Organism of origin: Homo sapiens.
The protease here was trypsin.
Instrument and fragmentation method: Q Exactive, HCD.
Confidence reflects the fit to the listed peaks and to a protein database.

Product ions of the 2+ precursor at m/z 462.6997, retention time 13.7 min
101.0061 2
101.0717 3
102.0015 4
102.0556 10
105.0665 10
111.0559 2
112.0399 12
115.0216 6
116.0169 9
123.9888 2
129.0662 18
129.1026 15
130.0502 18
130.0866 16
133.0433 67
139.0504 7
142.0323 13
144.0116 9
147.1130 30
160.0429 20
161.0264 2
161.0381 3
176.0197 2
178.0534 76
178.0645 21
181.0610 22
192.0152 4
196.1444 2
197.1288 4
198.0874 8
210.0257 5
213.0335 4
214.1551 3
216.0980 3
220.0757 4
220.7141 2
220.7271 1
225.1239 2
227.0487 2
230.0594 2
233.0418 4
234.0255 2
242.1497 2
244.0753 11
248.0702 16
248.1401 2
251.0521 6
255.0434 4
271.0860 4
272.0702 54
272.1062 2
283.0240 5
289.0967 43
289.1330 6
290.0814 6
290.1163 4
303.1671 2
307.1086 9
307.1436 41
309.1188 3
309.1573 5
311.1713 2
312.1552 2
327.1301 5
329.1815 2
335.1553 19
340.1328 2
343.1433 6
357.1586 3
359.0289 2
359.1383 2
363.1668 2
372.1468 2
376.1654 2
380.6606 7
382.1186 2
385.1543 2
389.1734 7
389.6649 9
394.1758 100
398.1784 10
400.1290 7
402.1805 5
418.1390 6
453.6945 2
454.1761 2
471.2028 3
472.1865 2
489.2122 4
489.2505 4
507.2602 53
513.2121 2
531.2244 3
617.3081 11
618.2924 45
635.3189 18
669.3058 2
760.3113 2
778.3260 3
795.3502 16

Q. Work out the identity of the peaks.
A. 101.0717 -> Imm-Q; 102.0556 -> a1; 129.1026 -> y1-H2O; 130.0502 -> b1; 130.0866 -> y1-NH3; 133.0433 -> Imm-C(cam); 147.1130 -> y1; 214.1551 -> internal QI-CO; 220.0757 -> internal SC[Carbamidomethyl]-CO; 230.0594 -> internal SC[Carbamidomethyl]-H2O; 242.1497 -> internal QI; 248.0702 -> internal SC[Carbamidomethyl]; 272.0702 -> b2-H2O; 289.0967 -> internal C[Carbamidomethyl]Q; 289.1330 -> y2-H2O; 290.0814 -> b2; 290.1163 -> y2-NH3; 307.1436 -> y2; 309.1573 -> y5-H2O²⁺; 311.1713 -> internal QIS-H2O; 329.1815 -> internal QIS; 376.1654 -> y3-H2O; 389.1734 -> y6-H2O²⁺; 389.6649 -> y6-NH3²⁺; 394.1758 -> y3; 398.1784 -> y6²⁺; 400.1290 -> b3-H2O; 402.1805 -> internal C[Carbamidomethyl]QI; 418.1390 -> b3; 453.6945 -> precursor-H2O²⁺; 489.2122 -> internal C[Carbamidomethyl]QIS; 489.2505 -> y4-H2O; 507.2602 -> y4; 513.2121 -> b4-H2O; 531.2244 -> b4; 617.3081 -> y5-H2O; 618.2924 -> y5-NH3; 635.3189 -> y5; 778.3260 -> y6-NH3; 795.3502 -> y6

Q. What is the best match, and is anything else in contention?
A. [Acetyl]-SC[Carbamidomethyl]QISC[Carbamidomethyl]K
Assignment confidence: 99%

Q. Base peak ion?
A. m/z 394.1758 is labelled y3, which refers to the last 3 residues (SCK), charge 1+.

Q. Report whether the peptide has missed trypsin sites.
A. No, none.

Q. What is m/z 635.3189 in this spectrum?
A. m/z 635.3189 is labelled y5, which refers to the last 5 residues (QISCK), charge 1+.

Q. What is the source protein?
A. Keratin, type II cytoskeletal 2 epidermal (KRT2, P35908), residues 2 to 8.